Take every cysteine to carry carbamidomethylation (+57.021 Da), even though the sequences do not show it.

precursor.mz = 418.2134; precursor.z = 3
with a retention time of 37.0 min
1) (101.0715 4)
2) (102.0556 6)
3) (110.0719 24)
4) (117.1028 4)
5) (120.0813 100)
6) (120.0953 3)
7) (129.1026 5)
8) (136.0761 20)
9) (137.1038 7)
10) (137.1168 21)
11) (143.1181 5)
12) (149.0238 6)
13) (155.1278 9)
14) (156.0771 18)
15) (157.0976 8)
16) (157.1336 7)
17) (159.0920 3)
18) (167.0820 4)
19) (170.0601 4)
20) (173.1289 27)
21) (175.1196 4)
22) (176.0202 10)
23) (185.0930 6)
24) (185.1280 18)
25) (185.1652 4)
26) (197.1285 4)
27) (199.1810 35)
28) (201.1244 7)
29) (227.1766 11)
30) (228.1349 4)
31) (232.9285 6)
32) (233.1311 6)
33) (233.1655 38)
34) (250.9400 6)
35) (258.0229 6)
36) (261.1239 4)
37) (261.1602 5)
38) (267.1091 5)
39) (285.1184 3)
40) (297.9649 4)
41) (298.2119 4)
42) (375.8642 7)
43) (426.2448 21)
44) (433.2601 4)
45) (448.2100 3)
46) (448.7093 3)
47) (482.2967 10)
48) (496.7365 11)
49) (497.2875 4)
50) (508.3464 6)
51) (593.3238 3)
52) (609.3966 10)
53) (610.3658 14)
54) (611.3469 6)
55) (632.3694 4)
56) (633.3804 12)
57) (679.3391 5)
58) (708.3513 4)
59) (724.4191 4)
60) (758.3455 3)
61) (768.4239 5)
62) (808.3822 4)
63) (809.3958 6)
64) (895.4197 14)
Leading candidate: FLPSELR(+10)DEH
ID confidence: 85%
Monoisotopic mass: 1251.6123 Da | Precursor error: +4.8 ppm | Explained intensity: 39% | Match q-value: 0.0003 | From protein: Talin-1 (TLN1, Q9Y490) | Position in protein: 2532-2541 | Residues whose order the peaks leave open: F1-L2, L6-D8
Ion assignments: imm E at 102.0556, imm H at 110.0719, imm F at 120.0813, y1 at 156.0771, a2 at 233.1655, b2 at 261.1602, y2-H2O at 267.1091, y2 at 285.1184, y7^2 at 448.2100, y7^2 iso1 at 448.7093, y8^2 at 496.7365, internal PSELR(+10) at 593.3238, y5 at 679.3391, internal PSELR(+10)D at 708.3513, y6 at 808.3822, y7 at 895.4197

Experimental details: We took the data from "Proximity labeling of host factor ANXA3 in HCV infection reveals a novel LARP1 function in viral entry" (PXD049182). Conditions of this sample: organism: Homo sapiens; hepatitis C virus; strain: Huh7.5; material: cell lysate streptavidin pull-down; extract: biotinylated proteins, streptavidin enrichment, in-gel trypsin digest. Digestion of the proteins employed trypsin. Acquisition details: instrument Q Exactive, fragmentation HCD.